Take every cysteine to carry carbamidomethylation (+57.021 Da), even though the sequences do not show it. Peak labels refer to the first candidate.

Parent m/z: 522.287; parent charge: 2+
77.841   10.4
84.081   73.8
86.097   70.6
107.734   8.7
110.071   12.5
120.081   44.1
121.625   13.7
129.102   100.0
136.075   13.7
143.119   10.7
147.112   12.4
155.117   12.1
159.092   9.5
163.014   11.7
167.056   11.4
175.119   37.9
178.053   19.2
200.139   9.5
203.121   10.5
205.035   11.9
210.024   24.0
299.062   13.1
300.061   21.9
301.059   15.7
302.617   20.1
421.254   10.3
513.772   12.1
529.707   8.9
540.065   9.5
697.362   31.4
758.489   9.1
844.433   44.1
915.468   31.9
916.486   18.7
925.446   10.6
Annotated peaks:
  84.08 imm K-NH3
  120.08 imm F
  175.12 y1+
  200.14 b2+
  421.25 y3+
  513.77 p-NH3++
  697.36 y5+
  844.43 y6+
  915.47 y7+
Candidate sequences:
  KAFFEVFR, confident, 99%
Theoretical neutral mass: 1042.5600 Da
Cleavages seen: 5 of 7
Source protein: Uncharacterized protein (ASPBRDRAFT_25073, A0A1L9V0E2)
Protein's organism: Aspergillus brasiliensis
Measured neutral mass: 1042.559 Da

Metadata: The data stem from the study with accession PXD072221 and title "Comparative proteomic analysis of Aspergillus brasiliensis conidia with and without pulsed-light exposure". Organism: Aspergillus brasiliensis CBS 101740. Recorded for this sample: strain: CBS 101740; material: conidia; treatment: pulsed light; dose: 1.24 J/cm2. Digestion of the proteins employed trypsin. Mass spectrometer: Q Exactive HF.